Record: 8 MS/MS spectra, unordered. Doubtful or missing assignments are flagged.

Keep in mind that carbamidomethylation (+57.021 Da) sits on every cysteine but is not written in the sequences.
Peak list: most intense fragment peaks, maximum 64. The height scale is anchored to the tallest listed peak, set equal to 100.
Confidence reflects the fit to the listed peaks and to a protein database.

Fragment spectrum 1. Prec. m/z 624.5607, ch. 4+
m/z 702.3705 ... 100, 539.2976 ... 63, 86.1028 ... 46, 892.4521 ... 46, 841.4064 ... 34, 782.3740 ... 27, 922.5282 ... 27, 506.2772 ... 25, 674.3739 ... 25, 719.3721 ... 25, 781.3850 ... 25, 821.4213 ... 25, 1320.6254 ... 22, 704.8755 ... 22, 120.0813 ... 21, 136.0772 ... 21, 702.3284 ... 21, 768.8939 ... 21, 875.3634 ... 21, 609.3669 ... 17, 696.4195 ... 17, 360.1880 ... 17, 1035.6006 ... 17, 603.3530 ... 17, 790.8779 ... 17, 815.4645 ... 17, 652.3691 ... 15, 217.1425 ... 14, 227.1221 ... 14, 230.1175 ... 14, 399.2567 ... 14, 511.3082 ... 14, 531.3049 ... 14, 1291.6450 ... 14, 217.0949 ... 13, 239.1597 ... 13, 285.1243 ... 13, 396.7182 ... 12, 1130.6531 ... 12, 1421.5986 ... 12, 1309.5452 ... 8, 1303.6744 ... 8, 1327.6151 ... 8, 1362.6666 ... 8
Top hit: VRGPEYLTQMWHFMCDALIK - 60%
Peak annotations:
m/z 702.3705 ... 100 b_6, 539.2976 ... 63 b_5, 86.1028 ... 46 ?, 892.4521 ... 46 ?, 841.4064 ... 34 ?, 782.3740 ... 27 ?, 922.5282 ... 27 ?, 506.2772 ... 25 ?, 674.3739 ... 25 ?, 719.3721 ... 25 y_6, 781.3850 ... 25 ?, 821.4213 ... 25 ?, 1320.6254 ... 22 y_10, 704.8755 ... 22 ?, 120.0813 ... 21 immonium F, 136.0772 ... 21 immonium Y, 702.3284 ... 21 ?, 768.8939 ... 21 ?, 875.3634 ... 21 ?, 609.3669 ... 17 ?, 696.4195 ... 17 ?, 360.1880 ... 17 y_6^2, 1035.6006 ... 17 ?, 603.3530 ... 17 ?, 790.8779 ... 17 ?, 815.4645 ... 17 ?, 652.3691 ... 15 ?, 217.1425 ... 14 ?, 227.1221 ... 14 ?, 230.1175 ... 14 ?, 399.2567 ... 14 ?, 511.3082 ... 14 ?, 531.3049 ... 14 ?, 1291.6450 ... 14 ?, 217.0949 ... 13 ?, 239.1597 ... 13 ?, 285.1243 ... 13 ?, 396.7182 ... 12 ?, 1130.6531 ... 12 ?, 1421.5986 ... 12 ?, 1309.5452 ... 8 ?, 1303.6744 ... 8 ?, 1327.6151 ... 8 ?, 1362.6666 ... 8 ?

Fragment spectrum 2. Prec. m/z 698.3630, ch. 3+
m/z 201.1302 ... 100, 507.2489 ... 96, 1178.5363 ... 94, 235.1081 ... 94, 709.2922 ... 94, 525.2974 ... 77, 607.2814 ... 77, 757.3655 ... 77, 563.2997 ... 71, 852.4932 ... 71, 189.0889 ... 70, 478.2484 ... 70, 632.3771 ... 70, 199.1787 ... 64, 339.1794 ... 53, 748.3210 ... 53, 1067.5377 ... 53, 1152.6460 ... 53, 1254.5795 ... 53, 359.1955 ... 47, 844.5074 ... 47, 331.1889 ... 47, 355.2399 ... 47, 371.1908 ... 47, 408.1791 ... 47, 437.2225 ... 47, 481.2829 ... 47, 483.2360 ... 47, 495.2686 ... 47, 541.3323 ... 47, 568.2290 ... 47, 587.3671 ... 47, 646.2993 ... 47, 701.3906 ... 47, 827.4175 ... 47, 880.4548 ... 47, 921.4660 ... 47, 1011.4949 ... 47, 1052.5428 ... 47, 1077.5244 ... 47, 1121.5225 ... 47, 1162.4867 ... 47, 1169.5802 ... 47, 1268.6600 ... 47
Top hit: YAVGSACIGGGQGIAVIIQSTA - 60%
Peak annotations:
m/z 201.1302 ... 100 ?, 507.2489 ... 96 ?, 1178.5363 ... 94 b_13, 235.1081 ... 94 b_2, 709.2922 ... 94 b_7, 525.2974 ... 77 ?, 607.2814 ... 77 ?, 757.3655 ... 77 ?, 563.2997 ... 71 ?, 852.4932 ... 71 ?, 189.0889 ... 70 ?, 478.2484 ... 70 ?, 632.3771 ... 70 ?, 199.1787 ... 64 ?, 339.1794 ... 53 ?, 748.3210 ... 53 ?, 1067.5377 ... 53 ?, 1152.6460 ... 53 ?, 1254.5795 ... 53 ?, 359.1955 ... 47 ?, 844.5074 ... 47 ?, 331.1889 ... 47 ?, 355.2399 ... 47 ?, 371.1908 ... 47 ?, 408.1791 ... 47 ?, 437.2225 ... 47 ?, 481.2829 ... 47 ?, 483.2360 ... 47 ?, 495.2686 ... 47 ?, 541.3323 ... 47 ?, 568.2290 ... 47 ?, 587.3671 ... 47 ?, 646.2993 ... 47 ?, 701.3906 ... 47 ?, 827.4175 ... 47 ?, 880.4548 ... 47 ?, 921.4660 ... 47 ?, 1011.4949 ... 47 ?, 1052.5428 ... 47 ?, 1077.5244 ... 47 ?, 1121.5225 ... 47 b_12, 1162.4867 ... 47 ?, 1169.5802 ... 47 ?, 1268.6600 ... 47 ?

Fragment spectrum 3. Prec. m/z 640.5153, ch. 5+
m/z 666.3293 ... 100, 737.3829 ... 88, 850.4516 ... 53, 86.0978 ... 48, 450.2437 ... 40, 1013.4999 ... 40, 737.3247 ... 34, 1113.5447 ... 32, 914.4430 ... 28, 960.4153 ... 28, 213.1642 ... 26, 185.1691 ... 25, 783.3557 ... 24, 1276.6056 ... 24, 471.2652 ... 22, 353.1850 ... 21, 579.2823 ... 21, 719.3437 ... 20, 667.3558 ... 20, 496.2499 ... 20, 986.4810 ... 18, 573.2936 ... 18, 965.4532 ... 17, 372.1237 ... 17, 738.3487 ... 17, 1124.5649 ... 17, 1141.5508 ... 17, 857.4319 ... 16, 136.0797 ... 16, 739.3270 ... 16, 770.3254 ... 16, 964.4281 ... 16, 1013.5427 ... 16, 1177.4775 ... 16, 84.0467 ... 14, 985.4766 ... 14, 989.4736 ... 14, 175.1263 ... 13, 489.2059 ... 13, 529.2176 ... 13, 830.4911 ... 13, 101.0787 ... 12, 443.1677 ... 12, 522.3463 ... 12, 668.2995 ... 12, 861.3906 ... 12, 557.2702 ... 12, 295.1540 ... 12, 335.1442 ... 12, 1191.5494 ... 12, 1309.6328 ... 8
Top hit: VLSTNTDDNIGGAHFTETLAQYLASEFQR - 90%
Peak annotations:
m/z 666.3293 ... 100 y_5, 737.3829 ... 88 ?, 850.4516 ... 53 y_7, 86.0978 ... 48 immonium L/I, 450.2437 ... 40 y_3, 1013.4999 ... 40 y_8, 737.3247 ... 34 ?, 1113.5447 ... 32 ?, 914.4430 ... 28 ?, 960.4153 ... 28 b_9, 213.1642 ... 26 ?, 185.1691 ... 25 ?, 783.3557 ... 24 ?, 1276.6056 ... 24 ?, 471.2652 ... 22 ?, 353.1850 ... 21 ?, 579.2823 ... 21 y_4, 719.3437 ... 20 y_6-H2O, 667.3558 ... 20 ?, 496.2499 ... 20 ?, 986.4810 ... 18 ?, 573.2936 ... 18 ?, 965.4532 ... 17 ?, 372.1237 ... 17 ?, 738.3487 ... 17 ?, 1124.5649 ... 17 ?, 1141.5508 ... 17 y_9, 857.4319 ... 16 ?, 136.0797 ... 16 ?, 739.3270 ... 16 ?, 770.3254 ... 16 ?, 964.4281 ... 16 ?, 1013.5427 ... 16 ?, 1177.4775 ... 16 ?, 84.0467 ... 14 ?, 985.4766 ... 14 b_19-NH3^2, 989.4736 ... 14 ?, 175.1263 ... 13 ?, 489.2059 ... 13 ?, 529.2176 ... 13 ?, 830.4911 ... 13 ?, 101.0787 ... 12 ?, 443.1677 ... 12 ?, 522.3463 ... 12 ?, 668.2995 ... 12 ?, 861.3906 ... 12 ?, 557.2702 ... 12 ?, 295.1540 ... 12 ?, 335.1442 ... 12 ?, 1191.5494 ... 12 ?, 1309.6328 ... 8 ?

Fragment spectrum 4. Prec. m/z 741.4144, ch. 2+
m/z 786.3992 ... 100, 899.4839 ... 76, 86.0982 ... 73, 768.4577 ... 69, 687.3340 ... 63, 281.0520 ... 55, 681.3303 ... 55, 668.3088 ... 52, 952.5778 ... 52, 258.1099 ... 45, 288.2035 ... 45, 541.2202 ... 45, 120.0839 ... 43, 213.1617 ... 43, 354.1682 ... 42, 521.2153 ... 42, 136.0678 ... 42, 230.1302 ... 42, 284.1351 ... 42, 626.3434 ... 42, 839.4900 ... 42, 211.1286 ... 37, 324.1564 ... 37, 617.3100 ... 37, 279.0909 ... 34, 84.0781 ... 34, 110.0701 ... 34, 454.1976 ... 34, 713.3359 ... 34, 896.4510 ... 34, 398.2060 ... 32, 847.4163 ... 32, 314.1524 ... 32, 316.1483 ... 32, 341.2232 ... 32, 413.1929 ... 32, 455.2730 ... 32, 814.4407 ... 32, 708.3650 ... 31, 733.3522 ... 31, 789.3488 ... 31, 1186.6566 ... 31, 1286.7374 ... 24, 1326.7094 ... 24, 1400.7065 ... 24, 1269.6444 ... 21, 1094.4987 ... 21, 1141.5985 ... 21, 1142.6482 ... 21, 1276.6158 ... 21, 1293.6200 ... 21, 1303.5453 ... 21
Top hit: VIQELLVDYYVK - 90%
Peak annotations:
m/z 786.3992 ... 100 y_6, 899.4839 ... 76 y_7, 86.0982 ... 73 immonium L/I, 768.4577 ... 69 ?, 687.3340 ... 63 y_5, 281.0520 ... 55 ?, 681.3303 ... 55 ?, 668.3088 ... 52 ?, 952.5778 ... 52 ?, 258.1099 ... 45 ?, 288.2035 ... 45 ?, 541.2202 ... 45 ?, 120.0839 ... 43 ?, 213.1617 ... 43 b_2, 354.1682 ... 42 ?, 521.2153 ... 42 ?, 136.0678 ... 42 ?, 230.1302 ... 42 ?, 284.1351 ... 42 ?, 626.3434 ... 42 y_10-H2O^2, 839.4900 ... 42 ?, 211.1286 ... 37 ?, 324.1564 ... 37 ?, 617.3100 ... 37 ?, 279.0909 ... 34 ?, 84.0781 ... 34 ?, 110.0701 ... 34 ?, 454.1976 ... 34 ?, 713.3359 ... 34 ?, 896.4510 ... 34 ?, 398.2060 ... 32 ?, 847.4163 ... 32 ?, 314.1524 ... 32 ?, 316.1483 ... 32 ?, 341.2232 ... 32 b_3, 413.1929 ... 32 ?, 455.2730 ... 32 ?, 814.4407 ... 32 ?, 708.3650 ... 31 ?, 733.3522 ... 31 ?, 789.3488 ... 31 ?, 1186.6566 ... 31 ?, 1286.7374 ... 24 ?, 1326.7094 ... 24 ?, 1400.7065 ... 24 ?, 1269.6444 ... 21 ?, 1094.4987 ... 21 ?, 1141.5985 ... 21 y_9, 1142.6482 ... 21 ?, 1276.6158 ... 21 ?, 1293.6200 ... 21 ?, 1303.5453 ... 21 ?

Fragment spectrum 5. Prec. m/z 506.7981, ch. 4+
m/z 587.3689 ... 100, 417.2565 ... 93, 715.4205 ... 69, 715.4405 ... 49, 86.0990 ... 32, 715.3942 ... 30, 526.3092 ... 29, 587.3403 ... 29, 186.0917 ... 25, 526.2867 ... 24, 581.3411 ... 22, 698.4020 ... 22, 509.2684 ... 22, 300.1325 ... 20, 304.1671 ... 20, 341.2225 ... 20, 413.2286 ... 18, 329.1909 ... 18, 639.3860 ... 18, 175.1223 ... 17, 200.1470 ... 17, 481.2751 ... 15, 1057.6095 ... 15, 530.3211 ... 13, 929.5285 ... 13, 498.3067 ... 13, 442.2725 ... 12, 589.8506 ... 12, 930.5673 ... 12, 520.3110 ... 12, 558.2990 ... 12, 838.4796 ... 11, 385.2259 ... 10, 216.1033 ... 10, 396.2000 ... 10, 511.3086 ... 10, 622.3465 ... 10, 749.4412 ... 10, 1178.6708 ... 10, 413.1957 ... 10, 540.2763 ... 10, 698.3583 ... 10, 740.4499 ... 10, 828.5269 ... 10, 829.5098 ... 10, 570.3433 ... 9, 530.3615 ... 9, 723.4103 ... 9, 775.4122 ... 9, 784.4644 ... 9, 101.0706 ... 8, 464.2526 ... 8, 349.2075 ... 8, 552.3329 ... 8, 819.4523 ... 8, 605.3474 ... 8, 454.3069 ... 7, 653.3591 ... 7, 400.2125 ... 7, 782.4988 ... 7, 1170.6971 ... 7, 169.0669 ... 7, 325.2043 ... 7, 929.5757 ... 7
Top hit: GQNLLLTNLQTIQGILER - 99%
Peak annotations:
m/z 587.3689 ... 100 ?, 417.2565 ... 93 y_3, 715.4205 ... 69 y_6, 715.4405 ... 49 ?, 86.0990 ... 32 immonium L/I, 715.3942 ... 30 ?, 526.3092 ... 29 b_5, 587.3403 ... 29 y_5, 186.0917 ... 25 b_2, 526.2867 ... 24 ?, 581.3411 ... 22 ?, 698.4020 ... 22 y_6-NH3, 509.2684 ... 22 b_5-NH3, 300.1325 ... 20 b_3, 304.1671 ... 20 y_2, 341.2225 ... 20 int(NLL), 413.2286 ... 18 ?, 329.1909 ... 18 ?, 639.3860 ... 18 b_6, 175.1223 ... 17 y_1, 200.1470 ... 17 ?, 481.2751 ... 15 ?, 1057.6095 ... 15 y_9, 530.3211 ... 13 y_4, 929.5285 ... 13 y_8, 498.3067 ... 13 a_5, 442.2725 ... 12 int(LLTN), 589.8506 ... 12 ?, 930.5673 ... 12 ?, 520.3110 ... 12 y_9-H2O^2, 558.2990 ... 12 ?, 838.4796 ... 11 ?, 385.2259 ... 10 ?, 216.1033 ... 10 ?, 396.2000 ... 10 ?, 511.3086 ... 10 ?, 622.3465 ... 10 b_6-NH3, 749.4412 ... 10 ?, 1178.6708 ... 10 b_11-H2O, 413.1957 ... 10 ?, 540.2763 ... 10 ?, 698.3583 ... 10 ?, 740.4499 ... 10 b_7, 828.5269 ... 10 ?, 829.5098 ... 10 ?, 570.3433 ... 9 ?, 530.3615 ... 9 ?, 723.4103 ... 9 b_7-NH3, 775.4122 ... 9 ?, 784.4644 ... 9 ?, 101.0706 ... 8 immonium Q, 464.2526 ... 8 ?, 349.2075 ... 8 y_6-H2O^2, 552.3329 ... 8 ?, 819.4523 ... 8 ?, 605.3474 ... 8 ?, 454.3069 ... 7 int(NLLL), 653.3591 ... 7 ?, 400.2125 ... 7 y_3-NH3, 782.4988 ... 7 ?, 1170.6971 ... 7 y_10, 169.0669 ... 7 ?, 325.2043 ... 7 ?, 929.5757 ... 7 ?

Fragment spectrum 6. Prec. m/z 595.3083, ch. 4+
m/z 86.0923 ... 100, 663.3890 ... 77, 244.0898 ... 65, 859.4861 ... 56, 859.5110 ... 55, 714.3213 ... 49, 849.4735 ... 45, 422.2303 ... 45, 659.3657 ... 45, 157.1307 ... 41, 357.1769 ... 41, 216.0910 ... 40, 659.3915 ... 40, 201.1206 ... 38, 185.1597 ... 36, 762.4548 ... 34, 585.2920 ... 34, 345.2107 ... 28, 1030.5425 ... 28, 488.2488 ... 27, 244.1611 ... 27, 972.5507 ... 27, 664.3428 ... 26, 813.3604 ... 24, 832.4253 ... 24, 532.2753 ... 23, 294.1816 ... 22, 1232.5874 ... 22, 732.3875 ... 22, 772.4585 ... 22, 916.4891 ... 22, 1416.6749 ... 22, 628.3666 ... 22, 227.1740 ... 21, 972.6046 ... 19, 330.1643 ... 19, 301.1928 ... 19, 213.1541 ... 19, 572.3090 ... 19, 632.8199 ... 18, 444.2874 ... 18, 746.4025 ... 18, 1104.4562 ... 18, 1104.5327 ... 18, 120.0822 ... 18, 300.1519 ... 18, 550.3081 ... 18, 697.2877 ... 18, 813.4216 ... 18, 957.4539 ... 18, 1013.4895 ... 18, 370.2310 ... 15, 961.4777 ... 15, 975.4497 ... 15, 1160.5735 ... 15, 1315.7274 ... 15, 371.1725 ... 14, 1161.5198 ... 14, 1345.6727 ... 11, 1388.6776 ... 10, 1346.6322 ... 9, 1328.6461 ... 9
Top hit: AIDALREFNEEGALSVLQQFK - 90%
Peak annotations:
m/z 86.0923 ... 100 ?, 663.3890 ... 77 y_5, 244.0898 ... 65 ?, 859.4861 ... 56 ?, 859.5110 ... 55 ?, 714.3213 ... 49 ?, 849.4735 ... 45 y_7, 422.2303 ... 45 ?, 659.3657 ... 45 ?, 157.1307 ... 41 a_2, 357.1769 ... 41 ?, 216.0910 ... 40 ?, 659.3915 ... 40 ?, 201.1206 ... 38 ?, 185.1597 ... 36 ?, 762.4548 ... 34 y_6, 585.2920 ... 34 ?, 345.2107 ... 28 ?, 1030.5425 ... 28 b_9, 488.2488 ... 27 ?, 244.1611 ... 27 ?, 972.5507 ... 27 ?, 664.3428 ... 26 ?, 813.3604 ... 24 ?, 832.4253 ... 24 ?, 532.2753 ... 23 ?, 294.1816 ... 22 y_2, 1232.5874 ... 22 ?, 732.3875 ... 22 ?, 772.4585 ... 22 ?, 916.4891 ... 22 b_8, 1416.6749 ... 22 b_13, 628.3666 ... 22 ?, 227.1740 ... 21 ?, 972.6046 ... 19 ?, 330.1643 ... 19 ?, 301.1928 ... 19 ?, 213.1541 ... 19 ?, 572.3090 ... 19 ?, 632.8199 ... 18 ?, 444.2874 ... 18 ?, 746.4025 ... 18 ?, 1104.4562 ... 18 ?, 1104.5327 ... 18 ?, 120.0822 ... 18 immonium F, 300.1519 ... 18 b_3, 550.3081 ... 18 y_4, 697.2877 ... 18 ?, 813.4216 ... 18 ?, 957.4539 ... 18 ?, 1013.4895 ... 18 b_9-NH3, 370.2310 ... 15 ?, 961.4777 ... 15 ?, 975.4497 ... 15 ?, 1160.5735 ... 15 ?, 1315.7274 ... 15 ?, 371.1725 ... 14 ?, 1161.5198 ... 14 ?, 1345.6727 ... 11 ?, 1388.6776 ... 10 a_13, 1346.6322 ... 9 ?, 1328.6461 ... 9 ?

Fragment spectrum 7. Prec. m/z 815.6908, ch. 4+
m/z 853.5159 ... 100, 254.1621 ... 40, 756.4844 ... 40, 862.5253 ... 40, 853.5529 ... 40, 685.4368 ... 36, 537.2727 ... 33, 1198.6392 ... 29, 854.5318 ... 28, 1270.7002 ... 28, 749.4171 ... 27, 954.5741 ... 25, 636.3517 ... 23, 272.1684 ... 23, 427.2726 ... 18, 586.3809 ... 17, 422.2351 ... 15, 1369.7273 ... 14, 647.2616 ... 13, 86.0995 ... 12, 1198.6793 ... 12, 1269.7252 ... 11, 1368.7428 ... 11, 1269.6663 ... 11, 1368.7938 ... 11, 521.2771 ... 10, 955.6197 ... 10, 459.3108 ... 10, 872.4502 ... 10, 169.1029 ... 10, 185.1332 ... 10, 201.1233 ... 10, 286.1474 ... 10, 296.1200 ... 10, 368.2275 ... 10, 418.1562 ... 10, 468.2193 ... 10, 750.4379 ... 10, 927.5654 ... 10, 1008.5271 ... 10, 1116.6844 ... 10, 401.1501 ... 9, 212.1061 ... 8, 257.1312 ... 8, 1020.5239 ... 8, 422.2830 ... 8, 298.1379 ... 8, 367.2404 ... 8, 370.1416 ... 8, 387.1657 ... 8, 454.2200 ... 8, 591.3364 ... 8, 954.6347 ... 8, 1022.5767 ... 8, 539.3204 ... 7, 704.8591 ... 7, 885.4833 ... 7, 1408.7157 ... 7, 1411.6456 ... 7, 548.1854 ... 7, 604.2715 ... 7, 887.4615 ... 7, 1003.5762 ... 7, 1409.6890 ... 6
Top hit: ALSIPPNIDVLLCEQEVVADETPAVQAVLR - 60%
Peak annotations:
m/z 853.5159 ... 100 y_8, 254.1621 ... 40 ?, 756.4844 ... 40 y_7, 862.5253 ... 40 ?, 853.5529 ... 40 ?, 685.4368 ... 36 y_6, 537.2727 ... 33 ?, 1198.6392 ... 29 y_11, 854.5318 ... 28 ?, 1270.7002 ... 28 ?, 749.4171 ... 27 ?, 954.5741 ... 25 y_9, 636.3517 ... 23 ?, 272.1684 ... 23 ?, 427.2726 ... 18 y_8^2, 586.3809 ... 17 ?, 422.2351 ... 15 ?, 1369.7273 ... 14 ?, 647.2616 ... 13 ?, 86.0995 ... 12 ?, 1198.6793 ... 12 ?, 1269.7252 ... 11 ?, 1368.7428 ... 11 y_13, 1269.6663 ... 11 y_12, 1368.7938 ... 11 ?, 521.2771 ... 10 ?, 955.6197 ... 10 ?, 459.3108 ... 10 ?, 872.4502 ... 10 ?, 169.1029 ... 10 ?, 185.1332 ... 10 ?, 201.1233 ... 10 ?, 286.1474 ... 10 ?, 296.1200 ... 10 ?, 368.2275 ... 10 ?, 418.1562 ... 10 ?, 468.2193 ... 10 ?, 750.4379 ... 10 ?, 927.5654 ... 10 ?, 1008.5271 ... 10 ?, 1116.6844 ... 10 ?, 401.1501 ... 9 ?, 212.1061 ... 8 ?, 257.1312 ... 8 ?, 1020.5239 ... 8 ?, 422.2830 ... 8 ?, 298.1379 ... 8 ?, 367.2404 ... 8 b_4-H2O, 370.1416 ... 8 ?, 387.1657 ... 8 ?, 454.2200 ... 8 ?, 591.3364 ... 8 ?, 954.6347 ... 8 ?, 1022.5767 ... 8 ?, 539.3204 ... 7 ?, 704.8591 ... 7 ?, 885.4833 ... 7 ?, 1408.7157 ... 7 ?, 1411.6456 ... 7 ?, 548.1854 ... 7 ?, 604.2715 ... 7 ?, 887.4615 ... 7 ?, 1003.5762 ... 7 ?, 1409.6890 ... 6 ?

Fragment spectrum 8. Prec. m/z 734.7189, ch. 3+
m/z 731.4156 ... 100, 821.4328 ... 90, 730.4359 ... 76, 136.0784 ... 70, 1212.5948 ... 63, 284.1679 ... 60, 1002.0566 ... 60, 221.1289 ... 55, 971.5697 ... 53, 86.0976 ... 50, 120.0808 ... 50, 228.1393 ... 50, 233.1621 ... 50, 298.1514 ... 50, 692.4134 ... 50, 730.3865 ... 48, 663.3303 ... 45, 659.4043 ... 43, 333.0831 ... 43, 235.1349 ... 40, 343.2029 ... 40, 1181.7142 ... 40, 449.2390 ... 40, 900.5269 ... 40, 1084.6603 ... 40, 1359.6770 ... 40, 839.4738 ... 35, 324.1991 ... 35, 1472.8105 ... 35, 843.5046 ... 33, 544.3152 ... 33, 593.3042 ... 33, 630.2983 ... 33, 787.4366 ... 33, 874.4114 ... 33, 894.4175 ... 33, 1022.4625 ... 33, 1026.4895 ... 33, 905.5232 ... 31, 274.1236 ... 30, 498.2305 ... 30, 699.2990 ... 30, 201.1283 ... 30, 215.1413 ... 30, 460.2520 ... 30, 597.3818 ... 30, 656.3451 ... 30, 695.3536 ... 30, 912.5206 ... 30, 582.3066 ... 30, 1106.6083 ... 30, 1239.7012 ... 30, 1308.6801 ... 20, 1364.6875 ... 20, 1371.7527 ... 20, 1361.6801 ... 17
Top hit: TQLLHVFEEDFILNNLEK - 85%
Peak annotations:
m/z 731.4156 ... 100 ?, 821.4328 ... 90 ?, 730.4359 ... 76 ?, 136.0784 ... 70 ?, 1212.5948 ... 63 b_10, 284.1679 ... 60 ?, 1002.0566 ... 60 ?, 221.1289 ... 55 ?, 971.5697 ... 53 ?, 86.0976 ... 50 immonium L/I, 120.0808 ... 50 immonium F, 228.1393 ... 50 ?, 233.1621 ... 50 ?, 298.1514 ... 50 ?, 692.4134 ... 50 b_6, 730.3865 ... 48 ?, 663.3303 ... 45 ?, 659.4043 ... 43 ?, 333.0831 ... 43 ?, 235.1349 ... 40 ?, 343.2029 ... 40 b_3, 1181.7142 ... 40 ?, 449.2390 ... 40 ?, 900.5269 ... 40 ?, 1084.6603 ... 40 ?, 1359.6770 ... 40 b_11, 839.4738 ... 35 b_7, 324.1991 ... 35 ?, 1472.8105 ... 35 ?, 843.5046 ... 33 y_7, 544.3152 ... 33 ?, 593.3042 ... 33 ?, 630.2983 ... 33 ?, 787.4366 ... 33 ?, 874.4114 ... 33 ?, 894.4175 ... 33 ?, 1022.4625 ... 33 ?, 1026.4895 ... 33 ?, 905.5232 ... 31 ?, 274.1236 ... 30 ?, 498.2305 ... 30 ?, 699.2990 ... 30 ?, 201.1283 ... 30 ?, 215.1413 ... 30 ?, 460.2520 ... 30 ?, 597.3818 ... 30 ?, 656.3451 ... 30 ?, 695.3536 ... 30 ?, 912.5206 ... 30 ?, 582.3066 ... 30 ?, 1106.6083 ... 30 ?, 1239.7012 ... 30 ?, 1308.6801 ... 20 ?, 1364.6875 ... 20 ?, 1371.7527 ... 20 ?, 1361.6801 ... 17 ?

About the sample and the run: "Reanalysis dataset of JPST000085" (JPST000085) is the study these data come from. The sample was prepared from Homo sapiens. iPSC (585A1) protein digest analysed without prefractionation on a 2-m monolithic silica C18 capillary column, TripleTOF 5600; searched with ProteinPilot, X!Tandem and Comet against UniProt/Swiss-Prot human, 1% FDR. Cleaved with trypsin. Instrument used: TripleTOF 5600.